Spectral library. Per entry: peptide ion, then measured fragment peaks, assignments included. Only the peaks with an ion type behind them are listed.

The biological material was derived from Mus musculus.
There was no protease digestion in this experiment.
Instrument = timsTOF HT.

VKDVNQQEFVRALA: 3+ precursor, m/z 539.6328
676.415 / 100 (y6); 805.451 / 85 (y7); 556.310 / 59 (b5); 430.275 / 57 (y4); 529.351 / 49 (y5); 334.174 / 35 (b6-NH3++);
707.883 / 28 (b12++); 228.170 / 26 (b2); 342.687 / 23 (b6++); 759.417 / 18 (y13++); 458.254 / 16 (y8-H2O++); 667.341 / 16 (b6-NH3);
532.289 / 15 (EFVR internal)
Certainty: 99%

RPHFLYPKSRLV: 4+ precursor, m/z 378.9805
474.305 / 100 (y4); 391.220 / 75 (b3); 651.371 / 35 (b5); 623.377 / 33 (a5); 510.295 / 29 (a4); 538.289 / 28 (b4);
699.450 / 13 (y6); 511.287 / 12 (b8-H2O++); 602.393 / 11 (y5); 584.385 / 10 (y5-H2O); 254.159 / 7 (b2); 260.643 / 7 (b4-H2O++)
Certainty: 90%

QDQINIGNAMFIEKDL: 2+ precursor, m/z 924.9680
916.460 / 100 (parent-NH3++); 504.268 / 71 (y4); 1137.557 / 62 (y10); 485.237 / 61 (b4); 355.124 / 61 (b3-NH3); 372.152 / 57 (b3);
695.338 / 55 (b6-NH3); 617.354 / 49 (y5); 712.365 / 44 (b6); 915.957 / 44 (parent-H2O++); 582.251 / 38 (b5-NH3); 764.419 / 35 (y6);
599.281 / 35 (b5); 468.209 / 28 (b4-NH3); 375.223 / 23 (y3); 467.224 / 21 (b4-H2O); 457.240 / 20 (a4); 793.398 / 10 (b14-NH3++);
354.140 / 10 (b3-H2O); 1080.536 / 7 (y9)
Certainty: 99%

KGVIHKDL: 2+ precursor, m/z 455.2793
375.224 / 100 (y3); 625.373 / 69 (y5); 512.281 / 55 (y4); 663.431 / 53 (b6); 332.219 / 51 (b6++); 381.218 / 45 (b7-NH3++);
535.342 / 35 (b5); 285.189 / 32 (b3); 781.457 / 27 (y7)
Certainty: 98%